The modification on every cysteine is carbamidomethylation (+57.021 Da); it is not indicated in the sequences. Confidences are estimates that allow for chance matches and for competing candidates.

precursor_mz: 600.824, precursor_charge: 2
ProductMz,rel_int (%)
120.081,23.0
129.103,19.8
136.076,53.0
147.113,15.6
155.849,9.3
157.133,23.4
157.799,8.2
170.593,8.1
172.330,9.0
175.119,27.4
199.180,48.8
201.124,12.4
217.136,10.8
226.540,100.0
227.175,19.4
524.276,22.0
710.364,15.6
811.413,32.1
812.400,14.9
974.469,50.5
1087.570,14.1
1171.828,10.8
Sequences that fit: {"ILYTWYVSR": "secure"}
Modified residues: none
Molecular formula: C59H85N13O14
Theoretical neutral mass: 1199.6339 Da
Precursor neutral mass: 1199.633 Da
Order taken from the database: Y6-S8
Fragment matches: y1 175.119, y4 524.276, y5 710.364, y6 811.413, y7 974.469, y8 1087.570, b2 227.175, a2 199.180, immonium Y 136.076

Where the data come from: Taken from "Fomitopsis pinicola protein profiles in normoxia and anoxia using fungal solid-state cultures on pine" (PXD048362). Sample: Fomitopsis pinicola. Digestion was done with trypsin. Spectrometer: Orbitrap Exploris 480.